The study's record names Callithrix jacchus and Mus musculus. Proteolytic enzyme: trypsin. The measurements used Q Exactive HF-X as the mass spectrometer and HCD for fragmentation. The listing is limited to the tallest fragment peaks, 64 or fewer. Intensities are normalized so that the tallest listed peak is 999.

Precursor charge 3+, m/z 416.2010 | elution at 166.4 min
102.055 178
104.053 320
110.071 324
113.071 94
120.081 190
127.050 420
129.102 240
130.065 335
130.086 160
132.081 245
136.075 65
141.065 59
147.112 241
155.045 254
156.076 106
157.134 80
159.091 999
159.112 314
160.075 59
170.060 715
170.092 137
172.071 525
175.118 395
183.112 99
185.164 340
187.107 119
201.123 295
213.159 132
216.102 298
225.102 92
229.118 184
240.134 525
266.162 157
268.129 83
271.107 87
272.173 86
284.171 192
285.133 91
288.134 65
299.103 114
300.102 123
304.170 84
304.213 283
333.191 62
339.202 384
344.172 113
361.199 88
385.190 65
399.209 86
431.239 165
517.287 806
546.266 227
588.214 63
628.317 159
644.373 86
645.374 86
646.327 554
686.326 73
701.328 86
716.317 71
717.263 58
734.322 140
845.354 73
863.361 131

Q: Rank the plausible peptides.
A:
1) GNLVEGMDFHK, 99%

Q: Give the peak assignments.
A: [(102.055, "imm E"), (104.053, "imm M"), (110.071, "imm H"), (120.081, "imm F"), (129.102, "y1-H2O"), (130.086, "y1-NH3"), (147.112, "y1"), (155.045, "b2-NH3"), (172.071, "b2"), (266.162, "y2-H2O"), (268.129, "b3-NH3"), (284.171, "y2"), (431.239, "y3"), (546.266, "y4"), (701.328, "b7"), (716.317, "y6-H2O"), (734.322, "y6"), (845.354, "y7-H2O"), (863.361, "y7")]

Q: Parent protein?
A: Calcium/calmodulin-dependent protein kinase type II subunit gamma (Camk2g, Q923T9, Mus musculus), residues 437 to 447 (not unique: other genes encoding it, 1).

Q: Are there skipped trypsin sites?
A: It has none.